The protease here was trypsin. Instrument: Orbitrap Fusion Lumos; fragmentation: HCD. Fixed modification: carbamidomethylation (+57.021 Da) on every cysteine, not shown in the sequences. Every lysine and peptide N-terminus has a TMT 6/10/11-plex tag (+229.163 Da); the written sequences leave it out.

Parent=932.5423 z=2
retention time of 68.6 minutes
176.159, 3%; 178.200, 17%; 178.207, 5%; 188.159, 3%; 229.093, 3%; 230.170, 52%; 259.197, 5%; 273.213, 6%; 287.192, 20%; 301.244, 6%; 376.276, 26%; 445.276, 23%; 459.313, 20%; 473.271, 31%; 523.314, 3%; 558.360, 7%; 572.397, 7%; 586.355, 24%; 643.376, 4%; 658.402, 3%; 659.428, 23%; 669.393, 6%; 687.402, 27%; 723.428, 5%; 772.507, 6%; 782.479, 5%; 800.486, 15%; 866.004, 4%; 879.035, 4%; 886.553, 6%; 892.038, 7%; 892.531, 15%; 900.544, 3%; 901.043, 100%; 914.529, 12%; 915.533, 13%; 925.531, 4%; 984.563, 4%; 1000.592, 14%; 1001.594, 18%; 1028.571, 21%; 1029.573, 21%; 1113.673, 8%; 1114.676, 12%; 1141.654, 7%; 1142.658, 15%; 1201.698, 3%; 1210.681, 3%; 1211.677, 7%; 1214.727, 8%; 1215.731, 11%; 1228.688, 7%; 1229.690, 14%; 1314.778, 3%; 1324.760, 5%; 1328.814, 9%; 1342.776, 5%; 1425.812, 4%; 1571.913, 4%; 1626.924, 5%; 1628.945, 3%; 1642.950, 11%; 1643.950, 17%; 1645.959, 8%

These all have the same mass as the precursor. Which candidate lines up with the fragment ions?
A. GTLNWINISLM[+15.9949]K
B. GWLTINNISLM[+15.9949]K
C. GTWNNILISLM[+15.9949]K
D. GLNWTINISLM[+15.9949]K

GWLTINNISLM[+15.9949]K (B). The b and y ions that match come to 8 for A, 12 for B, 7 for C and 8 for D.

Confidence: near certain, 99%
Peak annotations: 376.28 (y1), 523.31 (y2), 723.43 (y4), 287.19 (b1), 473.27 (b2), 586.36 (b3), 687.40 (b4), 800.49 (b5), 914.53 (b6), 1028.57 (b7), 1141.65 (b8), 1228.69 (b9), 459.31 (y2-CH4SO), 572.40 (y3-CH4SO), 659.43 (y4-CH4SO), 886.55 (y6-CH4SO), 1000.59 (y7-CH4SO), 1214.73 (y9-CH4SO), 669.39 (b4-H2O), 782.48 (b5-H2O), 1210.68 (b9-H2O), 259.20 (a1), 445.28 (a2), 558.36 (a3), 900.54 (parent-CH4SO++), 230.17 (intact tag), 915.53 (b6 M+1), 1001.59 (y7-CH4SO M+1), 1029.57 (b7 M+1), 1215.73 (y9-CH4SO M+1)